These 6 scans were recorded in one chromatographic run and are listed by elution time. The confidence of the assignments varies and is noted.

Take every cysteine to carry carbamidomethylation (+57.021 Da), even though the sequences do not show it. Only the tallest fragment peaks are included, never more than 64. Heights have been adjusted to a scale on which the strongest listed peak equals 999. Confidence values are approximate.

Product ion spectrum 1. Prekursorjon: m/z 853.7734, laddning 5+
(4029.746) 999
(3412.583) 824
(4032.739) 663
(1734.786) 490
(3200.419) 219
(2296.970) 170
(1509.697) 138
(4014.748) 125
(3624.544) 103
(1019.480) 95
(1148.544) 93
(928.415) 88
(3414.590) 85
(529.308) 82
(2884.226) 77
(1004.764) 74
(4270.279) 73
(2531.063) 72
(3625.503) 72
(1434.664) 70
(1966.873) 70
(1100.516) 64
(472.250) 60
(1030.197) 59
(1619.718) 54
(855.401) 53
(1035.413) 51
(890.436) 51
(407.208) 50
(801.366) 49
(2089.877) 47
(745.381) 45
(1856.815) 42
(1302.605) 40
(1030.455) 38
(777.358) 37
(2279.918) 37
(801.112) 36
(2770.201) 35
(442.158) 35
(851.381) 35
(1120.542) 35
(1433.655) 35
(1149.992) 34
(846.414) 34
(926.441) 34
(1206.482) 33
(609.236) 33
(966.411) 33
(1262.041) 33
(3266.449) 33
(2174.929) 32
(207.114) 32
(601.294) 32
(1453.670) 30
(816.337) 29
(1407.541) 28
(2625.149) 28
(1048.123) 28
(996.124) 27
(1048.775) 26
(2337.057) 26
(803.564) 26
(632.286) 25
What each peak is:
529.308 y4
745.381 y6
1509.697 y12
1734.786 y14
1004.764 y24^3
3624.544 y30
2089.877 b18
2531.063 b22
1434.664 y11-18
1619.718 y13-18
207.114 a2
First choice: FSPATHPSEGLEENYCRNPDNDPQGPWCYTTDPEKR (uncertain)
Precursor neutral mass: 4263.831 Da
Further peaks fit a co-eluting peptide: LCMGSGLNLCEPNNK (2+, m/z 853.89): y4 472.250, y5 601.294, y12 1302.605, y13 1433.655

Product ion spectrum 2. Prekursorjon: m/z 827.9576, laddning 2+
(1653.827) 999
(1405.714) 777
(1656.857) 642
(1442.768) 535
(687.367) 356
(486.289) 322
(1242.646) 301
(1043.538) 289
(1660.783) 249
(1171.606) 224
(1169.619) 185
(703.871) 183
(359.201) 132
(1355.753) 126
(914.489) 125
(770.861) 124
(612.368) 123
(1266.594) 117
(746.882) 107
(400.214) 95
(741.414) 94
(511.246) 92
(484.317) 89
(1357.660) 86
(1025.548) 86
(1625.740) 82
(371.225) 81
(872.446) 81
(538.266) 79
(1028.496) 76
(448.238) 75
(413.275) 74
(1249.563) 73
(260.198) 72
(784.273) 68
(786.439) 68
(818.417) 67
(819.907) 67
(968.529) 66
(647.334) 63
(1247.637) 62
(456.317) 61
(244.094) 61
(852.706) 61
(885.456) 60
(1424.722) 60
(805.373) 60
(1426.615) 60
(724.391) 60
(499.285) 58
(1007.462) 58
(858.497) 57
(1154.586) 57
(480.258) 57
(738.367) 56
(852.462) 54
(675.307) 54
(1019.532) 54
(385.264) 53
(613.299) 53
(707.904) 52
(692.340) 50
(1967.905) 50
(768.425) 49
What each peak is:
786.439 y6
914.489 y7
1043.538 y8
1171.606 y9
371.225 b3
484.317 b4
612.368 b5
741.414 b6
768.425 y6-18
1025.548 y8-18
1154.586 y9-17
724.391 b6-17
852.462 b7-17
456.317 a4
First choice: KELLQEQLEQLQR (probable)
Bonds covered: 5 of 12 | Protein: NF-kappa-B essential modulator (IKBKG, Q9Y6K9) | Precursor neutral mass: 1653.901 Da | Residues the ladder does not order: K1-L3, L8-R13

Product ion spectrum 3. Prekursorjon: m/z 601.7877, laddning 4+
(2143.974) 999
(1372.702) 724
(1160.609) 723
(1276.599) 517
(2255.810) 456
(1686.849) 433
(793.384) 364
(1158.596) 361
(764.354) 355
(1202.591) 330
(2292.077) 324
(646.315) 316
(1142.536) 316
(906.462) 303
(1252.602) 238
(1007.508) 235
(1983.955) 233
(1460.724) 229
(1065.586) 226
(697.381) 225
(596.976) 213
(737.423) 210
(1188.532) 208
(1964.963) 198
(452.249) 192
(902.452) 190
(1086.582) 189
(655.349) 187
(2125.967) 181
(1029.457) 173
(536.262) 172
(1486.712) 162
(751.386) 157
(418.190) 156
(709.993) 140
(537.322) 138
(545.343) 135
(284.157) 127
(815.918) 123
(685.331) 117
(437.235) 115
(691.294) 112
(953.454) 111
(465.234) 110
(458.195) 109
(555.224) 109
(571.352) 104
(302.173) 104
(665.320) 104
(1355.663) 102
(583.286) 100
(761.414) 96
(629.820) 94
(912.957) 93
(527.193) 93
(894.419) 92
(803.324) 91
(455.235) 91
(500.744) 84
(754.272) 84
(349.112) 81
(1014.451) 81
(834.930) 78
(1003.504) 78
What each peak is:
1160.609 y9
1372.702 y11
1686.849 y15
1983.955 y17
2143.974 y18
764.354 y19^3
902.452 y7-17
629.820 y10-17^2
1355.663 y11-17
834.930 y15-18^2
2125.967 y18-18
First choice: IFCCHGGLSPDLQSMEQIRR (probable)
Bonds covered: 6 of 19 | Precursor neutral mass: 2403.122 Da | Residues the ladder does not order: C4-H5, G6-S9, P10-D11, L12-R20

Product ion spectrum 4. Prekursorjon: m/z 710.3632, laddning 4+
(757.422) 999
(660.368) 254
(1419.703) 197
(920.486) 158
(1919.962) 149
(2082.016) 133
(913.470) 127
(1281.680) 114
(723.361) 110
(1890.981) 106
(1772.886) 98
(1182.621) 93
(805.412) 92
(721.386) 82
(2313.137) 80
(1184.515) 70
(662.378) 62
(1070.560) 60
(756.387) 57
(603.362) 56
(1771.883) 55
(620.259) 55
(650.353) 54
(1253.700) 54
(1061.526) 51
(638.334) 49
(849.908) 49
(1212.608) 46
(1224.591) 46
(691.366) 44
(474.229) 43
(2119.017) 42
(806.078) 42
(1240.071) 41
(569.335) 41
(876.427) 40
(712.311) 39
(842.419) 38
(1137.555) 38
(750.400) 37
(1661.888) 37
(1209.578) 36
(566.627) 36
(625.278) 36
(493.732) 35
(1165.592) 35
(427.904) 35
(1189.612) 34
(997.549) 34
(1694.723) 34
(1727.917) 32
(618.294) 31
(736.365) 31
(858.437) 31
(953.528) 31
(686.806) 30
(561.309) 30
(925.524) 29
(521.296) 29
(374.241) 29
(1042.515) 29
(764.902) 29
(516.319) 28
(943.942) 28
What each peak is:
516.319 y4
660.368 y6
757.422 y7
920.486 y8
842.419 b7
1182.621 b10
427.904 b11^3
721.386 b12^2
764.902 b13^2
1771.883 b16
2082.016 b18
876.427 y16-18^2
1165.592 b10-17
756.387 b13-17^2
805.412 b14-18^2
1772.886 b16 13C
First choice: TQPLQHHNLLVCSVSGFYPGSIEVR (probable)
Bonds covered: 10 of 24 | Precursor neutral mass: 2837.424 Da | Residues the ladder does not order: T1-H7, N8-L10, V14-G16, G20-S21, I22-R25

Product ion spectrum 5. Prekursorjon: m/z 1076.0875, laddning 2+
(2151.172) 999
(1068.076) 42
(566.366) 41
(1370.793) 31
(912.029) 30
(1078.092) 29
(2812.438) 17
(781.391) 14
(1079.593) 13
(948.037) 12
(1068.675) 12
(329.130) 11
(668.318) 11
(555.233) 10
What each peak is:
566.366 y5
1370.793 y13
912.029 y17^2
329.130 b3
555.233 b5
668.318 b6
781.391 b7
2151.172 parent
First choice: CPAPELLGGPSVFLFPPKPK (probable)
Bonds covered: 5 of 19 | Precursor neutral mass: 2150.160 Da | Residues the ladder does not order: C1-A3, P4-E5, G8-F15, P16-K20

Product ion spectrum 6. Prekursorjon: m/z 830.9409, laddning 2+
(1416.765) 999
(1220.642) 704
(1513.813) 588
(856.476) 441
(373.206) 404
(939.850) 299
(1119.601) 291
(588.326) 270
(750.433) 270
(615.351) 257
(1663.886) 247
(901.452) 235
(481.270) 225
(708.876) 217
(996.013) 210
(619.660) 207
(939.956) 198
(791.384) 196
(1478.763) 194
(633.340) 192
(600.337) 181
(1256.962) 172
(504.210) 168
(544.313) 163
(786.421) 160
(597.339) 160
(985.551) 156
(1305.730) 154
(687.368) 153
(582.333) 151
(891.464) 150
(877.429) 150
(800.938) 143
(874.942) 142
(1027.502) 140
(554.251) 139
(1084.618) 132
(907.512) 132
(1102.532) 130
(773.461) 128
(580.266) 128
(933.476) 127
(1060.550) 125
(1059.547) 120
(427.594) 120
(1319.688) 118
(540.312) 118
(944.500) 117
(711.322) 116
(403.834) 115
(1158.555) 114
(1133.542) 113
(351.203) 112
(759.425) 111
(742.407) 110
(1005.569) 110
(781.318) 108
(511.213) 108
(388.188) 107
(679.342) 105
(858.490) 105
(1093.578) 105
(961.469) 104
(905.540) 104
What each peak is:
1119.601 y9
1220.642 y10
1319.688 y11
1416.765 y12
708.876 y12^2
1513.813 y13
877.429 b8
First choice: FPPVTTFSGYLLYR (probable)
Bonds covered: 6 of 13 | Protein: Multimerin-1 (MMRN1, Q13201) | Precursor neutral mass: 1659.867 Da | Residues the ladder does not order: T6-S8, G9-R14

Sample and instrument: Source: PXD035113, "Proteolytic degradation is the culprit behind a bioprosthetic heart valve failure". Species of origin: Homo sapiens. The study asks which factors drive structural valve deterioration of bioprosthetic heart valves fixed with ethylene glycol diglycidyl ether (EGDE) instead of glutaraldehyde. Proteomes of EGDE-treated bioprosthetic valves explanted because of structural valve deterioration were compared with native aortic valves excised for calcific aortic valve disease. Protein cleavage by trypsin. MS instrument: maXis.